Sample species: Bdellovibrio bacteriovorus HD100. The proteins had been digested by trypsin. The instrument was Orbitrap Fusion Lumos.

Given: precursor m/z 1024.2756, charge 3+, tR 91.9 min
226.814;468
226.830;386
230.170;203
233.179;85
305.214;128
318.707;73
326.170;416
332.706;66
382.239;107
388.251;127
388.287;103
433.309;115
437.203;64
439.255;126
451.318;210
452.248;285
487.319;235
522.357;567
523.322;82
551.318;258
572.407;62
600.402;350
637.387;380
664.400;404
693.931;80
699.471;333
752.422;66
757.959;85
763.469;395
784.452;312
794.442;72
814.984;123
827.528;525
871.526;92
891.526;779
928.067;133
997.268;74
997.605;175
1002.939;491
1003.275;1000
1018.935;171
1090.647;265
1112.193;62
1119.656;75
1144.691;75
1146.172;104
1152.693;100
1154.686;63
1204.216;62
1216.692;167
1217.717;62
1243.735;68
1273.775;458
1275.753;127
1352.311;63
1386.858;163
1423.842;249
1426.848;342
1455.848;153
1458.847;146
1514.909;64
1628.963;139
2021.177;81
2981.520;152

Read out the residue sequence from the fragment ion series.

The precursor, m/z 1024.2756 with charge state 3+, has neutral mass 3069.805 Da.

y ladder, starting at 19.018 for water plus a proton, read from the C-terminus:
y1 451.318: +432.300 = K(+304.21)
y2 522.357: +71.039 = A
y3 637.387: +115.030 = D
y4 784.452: +147.065 = F
y6 1273.775: +489.323 = perhaps G + K(+304.21) (order unknown)
y7 1386.858: +113.083 = L/I
y8 1514.909: +128.051 = Q
y9 1628.963: +114.054 = N
Interval from the last y ion to the full peptide (MH+): 1441.85 = an open gap

The b series is read from the N-terminus and starts from a proton (1.007):
b1 452.248: +451.241 = M(+15.99) with the terminal +304.21
b2 551.318: +99.070 = V
b3 664.400: +113.082 = L/I
b4 763.469: +99.069 = V
b5 891.526: +128.057 = Q
b(n) 1216.692: +325.166 = an open gap

Given the precursor mass, the b ion at 1216.692 and the y ion at 1628.963 break bonds that are 226.16 apart: possibly L/I + L/I

Partial sequence: (+304.21)-M(+15.99)VLVQ[325.166][226.16]NQL[489.323]FDAK(+304.21). L stands for leucine or isoleucine, which have the same mass.

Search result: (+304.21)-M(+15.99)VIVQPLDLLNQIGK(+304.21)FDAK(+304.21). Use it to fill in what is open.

PLD accounts for the 325.166 gap (calc. 325.164).
LL accounts for the 226.16 gap (calc. 226.168).
GK(+304.21) accounts for the 489.323 gap (calc. 489.324).
Its calculated mass is 3069.808 Da, and the precursor gives 3069.805.

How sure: 99%
Fragment ions: 305.214 whole tag; 326.170 int(PLD); 433.309 y1-H2O; 439.255 int(PLDL); 451.318 y1; 452.248 b1; 487.319 b2-CH4SO; 522.357 y2; 523.322 a2; 551.318 b2; 600.402 b3-CH4SO; 637.387 y3; 664.400 b3; 693.931 y7++; 699.471 b4-CH4SO; 752.422 int(GK(+304.21)FD); 757.959 y8++; 763.469 b4; 784.452 y4; 814.984 y9++; 827.528 b5-CH4SO; 871.526 y10++; 891.526 b5; 928.067 y11++; 1002.939 parent-CH4SO+++; 1003.275 parent-CH4SO+++ isotope; 1090.647 y14++; 1146.172 y15-NH3++; 1152.693 b8-CH4SO; 1154.686 y15++; 1204.216 y16++; 1216.692 b8; 1217.717 b16++; 1273.775 y6; 1386.858 y7; 1514.909 y8; 1628.963 y9